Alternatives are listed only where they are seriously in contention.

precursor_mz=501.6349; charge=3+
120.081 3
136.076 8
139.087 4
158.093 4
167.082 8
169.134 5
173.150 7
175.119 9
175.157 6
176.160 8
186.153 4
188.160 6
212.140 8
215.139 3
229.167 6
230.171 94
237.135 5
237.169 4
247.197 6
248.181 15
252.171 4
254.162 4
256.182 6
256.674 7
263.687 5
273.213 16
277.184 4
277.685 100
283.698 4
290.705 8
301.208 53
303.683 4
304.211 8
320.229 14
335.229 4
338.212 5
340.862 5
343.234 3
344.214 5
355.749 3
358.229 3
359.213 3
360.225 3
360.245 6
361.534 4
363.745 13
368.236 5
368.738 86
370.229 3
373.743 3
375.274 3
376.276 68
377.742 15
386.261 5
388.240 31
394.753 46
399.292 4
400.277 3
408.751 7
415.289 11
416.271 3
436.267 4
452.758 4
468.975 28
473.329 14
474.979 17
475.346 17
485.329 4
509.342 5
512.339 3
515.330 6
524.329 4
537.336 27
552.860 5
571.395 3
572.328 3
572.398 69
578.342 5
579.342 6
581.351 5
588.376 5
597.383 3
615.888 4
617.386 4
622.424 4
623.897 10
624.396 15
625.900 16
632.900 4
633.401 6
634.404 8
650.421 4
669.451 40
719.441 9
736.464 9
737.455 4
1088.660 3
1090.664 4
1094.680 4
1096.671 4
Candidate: (tmt)-APRIS(ph)PPVK(tmt) [high]
Modified residues: a TMT 6/10/11-plex tag on the N-terminus, phosphorylation on S5 and a TMT 6/10/11-plex tag on K9 | Molecular formula: C60[13C]8H118N15[15N]2O18P | Calculated mass: 1501.8787 Da | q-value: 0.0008 | Protein match: Zinc finger CCCH domain-containing protein 14 (Zc3h14, Q8BJ05) | Organism: Mus musculus | Neutral mass: 1501.883 Da | Residues the ladder does not order: P2-R3, I4-S5
Fragment matches: 376.276 -> y1, 475.346 -> y2, 572.398 -> y3, 669.451 -> y4, 335.229 -> y4++, 301.208 -> b1, 277.685 -> b3++, 552.860 -> y8-H3PO4++, 537.336 -> b3-NH3, 650.421 -> b4-NH3, 736.464 -> b5-H3PO4, 368.738 -> b5-H3PO4++, 515.330 -> b8-H3PO4++, 273.213 -> a1, 468.975 -> prec-H3PO4+++, 254.162 -> internal PR, 230.171 -> cleaved tag

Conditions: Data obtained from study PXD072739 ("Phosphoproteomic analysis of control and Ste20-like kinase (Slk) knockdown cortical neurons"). The sample under study is from Mus musculus. The sample: material: cultured cortical neurons; time: 14-15 days in vitro; medium: Basal Medium Eagle with B-27, FBS, glucose, L-glutamine; extract: phosphopeptide enrichment; mixed conditions: control vector (channels 126-128C) and Slk knockdown shRNA (channels 129N-131). Digestion protease: trypsin. Recorded with HCD fragmentation (instrument: Q Exactive).